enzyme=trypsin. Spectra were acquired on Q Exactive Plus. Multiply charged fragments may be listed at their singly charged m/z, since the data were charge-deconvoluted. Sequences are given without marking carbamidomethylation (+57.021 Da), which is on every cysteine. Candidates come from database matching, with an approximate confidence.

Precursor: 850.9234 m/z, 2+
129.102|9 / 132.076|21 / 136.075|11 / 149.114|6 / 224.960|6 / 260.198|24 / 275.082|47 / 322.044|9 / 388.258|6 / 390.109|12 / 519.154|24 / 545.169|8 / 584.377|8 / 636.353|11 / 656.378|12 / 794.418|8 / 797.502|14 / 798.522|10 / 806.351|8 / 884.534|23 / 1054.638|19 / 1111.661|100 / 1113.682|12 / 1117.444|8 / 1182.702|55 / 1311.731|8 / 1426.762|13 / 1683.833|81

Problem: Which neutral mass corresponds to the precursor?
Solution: The m/z less the proton mass (1.00728), all multiplied by 2, is 1699.832 Da.

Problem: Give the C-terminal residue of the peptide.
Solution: Lysine, written K.

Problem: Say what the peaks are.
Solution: 129.102 = y1-H2O, 260.198 = y2, 275.082 = b2, 388.258 = y3, 390.109 = b3, 519.154 = b4, 584.377 = y5, 656.378 = y13++, 797.502 = y7, 884.534 = y8, 1054.638 = y10, 1111.661 = y11, 1182.702 = y12, 1311.731 = y13, 1426.762 = y14

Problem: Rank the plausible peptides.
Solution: NCDEAGGLSGRPVQLK (confidence 99%)

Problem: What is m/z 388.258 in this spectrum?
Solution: What appears at m/z 388.258 is y3, namely the last 3 residues (QLK), charge 1+.